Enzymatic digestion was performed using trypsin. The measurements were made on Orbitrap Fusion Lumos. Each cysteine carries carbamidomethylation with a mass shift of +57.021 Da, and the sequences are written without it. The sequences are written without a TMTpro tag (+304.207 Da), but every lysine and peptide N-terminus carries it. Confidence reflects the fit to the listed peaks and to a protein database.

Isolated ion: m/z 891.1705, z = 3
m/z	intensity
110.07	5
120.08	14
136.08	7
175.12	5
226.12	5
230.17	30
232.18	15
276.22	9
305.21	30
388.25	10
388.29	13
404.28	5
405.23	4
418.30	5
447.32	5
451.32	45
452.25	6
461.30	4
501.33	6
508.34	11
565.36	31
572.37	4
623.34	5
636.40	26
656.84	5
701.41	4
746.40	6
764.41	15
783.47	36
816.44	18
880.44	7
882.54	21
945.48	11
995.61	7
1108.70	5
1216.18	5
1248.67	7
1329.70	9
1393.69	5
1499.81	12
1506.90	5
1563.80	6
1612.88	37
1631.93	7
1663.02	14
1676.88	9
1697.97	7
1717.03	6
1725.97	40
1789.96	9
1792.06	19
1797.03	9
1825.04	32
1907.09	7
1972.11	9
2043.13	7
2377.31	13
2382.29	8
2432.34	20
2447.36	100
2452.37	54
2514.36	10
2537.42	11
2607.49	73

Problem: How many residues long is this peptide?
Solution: Length: 18 residues.

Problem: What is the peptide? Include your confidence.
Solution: {"M(ox)LAEDELRDAVLLVFANK": 0.99}

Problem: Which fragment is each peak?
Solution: 120.08 = F immonium, 305.21 = cleaved tag, 451.32 = y1, 452.25 = b1, 501.33 = b2-CH4SO, 565.36 = y2, 572.37 = b3-CH4SO, 636.40 = y3, 701.41 = b4-CH4SO, 783.47 = y4, 816.44 = b5-CH4SO, 880.44 = b5, 882.54 = y5, 945.48 = b6-CH4SO, 995.61 = y6, 1108.70 = y7, 1329.70 = b9-CH4SO, 1393.69 = b9, 1499.81 = b11-CH4SO, 1563.80 = b11, 1612.88 = b12-CH4SO, 1663.02 = y12, 1676.88 = b12, 1725.97 = b13-CH4SO, 1789.96 = b13, 1792.06 = y13, 1825.04 = b14-CH4SO, 1907.09 = y14, 1972.11 = b15-CH4SO, 2043.13 = b16-CH4SO

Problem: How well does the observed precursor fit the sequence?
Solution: The error is -0.6 ppm relative to the theoretical m/z of 891.1710.